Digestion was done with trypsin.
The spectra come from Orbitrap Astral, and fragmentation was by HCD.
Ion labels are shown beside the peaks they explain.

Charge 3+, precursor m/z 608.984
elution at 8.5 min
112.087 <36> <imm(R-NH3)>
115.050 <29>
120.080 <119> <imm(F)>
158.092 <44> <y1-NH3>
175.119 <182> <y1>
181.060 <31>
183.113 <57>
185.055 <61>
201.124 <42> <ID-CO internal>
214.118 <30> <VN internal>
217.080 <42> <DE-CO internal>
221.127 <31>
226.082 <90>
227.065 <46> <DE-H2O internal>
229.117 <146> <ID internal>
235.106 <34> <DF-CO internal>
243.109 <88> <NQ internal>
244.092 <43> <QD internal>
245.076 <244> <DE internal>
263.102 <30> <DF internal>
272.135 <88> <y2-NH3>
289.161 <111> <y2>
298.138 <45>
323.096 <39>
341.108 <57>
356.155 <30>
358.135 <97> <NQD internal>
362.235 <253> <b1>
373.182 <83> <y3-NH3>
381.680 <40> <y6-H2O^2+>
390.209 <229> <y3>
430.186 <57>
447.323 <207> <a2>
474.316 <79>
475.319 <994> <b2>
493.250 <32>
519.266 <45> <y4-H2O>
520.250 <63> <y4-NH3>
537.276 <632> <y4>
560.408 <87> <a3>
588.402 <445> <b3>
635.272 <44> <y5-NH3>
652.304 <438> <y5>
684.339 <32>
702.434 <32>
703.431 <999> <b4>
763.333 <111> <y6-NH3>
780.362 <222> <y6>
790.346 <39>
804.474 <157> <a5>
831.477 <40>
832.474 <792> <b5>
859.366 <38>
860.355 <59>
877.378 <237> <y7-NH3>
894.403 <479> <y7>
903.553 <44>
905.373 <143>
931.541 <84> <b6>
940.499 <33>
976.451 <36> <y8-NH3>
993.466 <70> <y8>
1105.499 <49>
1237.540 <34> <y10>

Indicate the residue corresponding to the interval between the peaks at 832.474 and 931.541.
The distance between the peaks is 99.067, which fits the residue mass of valine (V), 99.068.

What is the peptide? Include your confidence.
- [+304.2071]-GLIDEVNQDFTNR (firm)

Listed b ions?
b1, b2, b3, b4, b5 and b6.

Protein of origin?
Fibrinogen alpha chain (FGA, P02671), residues 72 to 84.

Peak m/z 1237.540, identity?
Peak m/z 1237.540 -> y10: the last 10 residues (DEVNQDFTNR), charge 1+.